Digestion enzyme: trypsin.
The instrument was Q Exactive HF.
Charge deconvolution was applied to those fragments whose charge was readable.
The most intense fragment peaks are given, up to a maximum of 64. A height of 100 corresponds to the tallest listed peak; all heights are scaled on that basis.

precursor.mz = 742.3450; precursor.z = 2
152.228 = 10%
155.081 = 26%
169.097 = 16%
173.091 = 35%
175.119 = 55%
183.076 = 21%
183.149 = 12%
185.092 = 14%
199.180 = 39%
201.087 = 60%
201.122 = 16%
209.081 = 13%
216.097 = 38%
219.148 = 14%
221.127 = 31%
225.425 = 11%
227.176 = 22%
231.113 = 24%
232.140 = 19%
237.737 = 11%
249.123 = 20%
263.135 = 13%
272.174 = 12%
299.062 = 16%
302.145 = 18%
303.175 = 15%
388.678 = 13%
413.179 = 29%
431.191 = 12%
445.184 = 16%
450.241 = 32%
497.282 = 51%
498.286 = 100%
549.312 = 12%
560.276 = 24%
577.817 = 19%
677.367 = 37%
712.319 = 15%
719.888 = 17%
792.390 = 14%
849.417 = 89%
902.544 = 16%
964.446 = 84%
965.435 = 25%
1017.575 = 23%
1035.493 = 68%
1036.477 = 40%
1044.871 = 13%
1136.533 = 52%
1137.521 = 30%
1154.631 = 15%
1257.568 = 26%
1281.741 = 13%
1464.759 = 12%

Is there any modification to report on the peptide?
No modification to report.

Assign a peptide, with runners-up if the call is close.
EAFTADGDQVFAGR
Chance of being right: 0.99
Other contenders: none close

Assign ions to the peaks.
- 175.119: y1
- 232.140: y2
- 303.175: y3
- 450.241: y4
- 549.312: y5
- 677.367: y6
- 792.390: y7
- 849.417: y8
- 964.446: y9
- 1035.493: y10
- 1136.533: y11
- 201.087: b2
- 183.076: b2-H2O
- 431.191: b4-H2O
- 173.091: a2
- 221.127: FT-CO internal
- 231.113: FT-H2O internal
- 249.123: FT internal

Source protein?
Structural maintenance of chromosomes protein 6 (SMC6, Q96SB8), residues 635 to 648.

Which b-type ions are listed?
b2.